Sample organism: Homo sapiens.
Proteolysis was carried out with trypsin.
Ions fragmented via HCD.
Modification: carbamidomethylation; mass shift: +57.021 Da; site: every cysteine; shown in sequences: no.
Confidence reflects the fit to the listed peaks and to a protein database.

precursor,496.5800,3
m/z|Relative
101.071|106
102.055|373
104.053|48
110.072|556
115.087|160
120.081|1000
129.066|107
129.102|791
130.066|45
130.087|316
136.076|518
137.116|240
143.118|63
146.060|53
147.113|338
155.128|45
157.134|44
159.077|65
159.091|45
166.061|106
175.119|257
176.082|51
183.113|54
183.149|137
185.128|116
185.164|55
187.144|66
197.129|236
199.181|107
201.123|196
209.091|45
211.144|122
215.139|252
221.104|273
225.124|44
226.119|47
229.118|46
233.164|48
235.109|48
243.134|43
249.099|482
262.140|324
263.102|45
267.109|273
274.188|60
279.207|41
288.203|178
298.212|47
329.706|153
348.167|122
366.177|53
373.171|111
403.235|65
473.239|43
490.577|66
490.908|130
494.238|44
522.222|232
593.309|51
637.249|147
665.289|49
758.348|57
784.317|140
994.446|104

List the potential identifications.
  EHVKPLFN(deam)MEDK [0.99]

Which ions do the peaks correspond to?
102.06 a1 | 104.05 immonium M | 110.07 immonium H | 120.08 immonium F | 129.10 y1-H2O | 130.09 y1-NH3 | 147.11 y1 | 183.15 internal-PL-CO | 211.14 internal-PL | 235.11 internal-FN(deam)-CO | 249.10 b2-H2O | 262.14 y2 | 263.10 internal-FN(deam) | 267.11 b2 | 348.17 b3-H2O | 366.18 b3 | 373.17 y3-H2O | 473.24 internal-PLFN(deam) | 490.58 precursor-H2O³⁺ | 522.22 y4 | 637.25 y5 | 784.32 y6 | 994.45 y8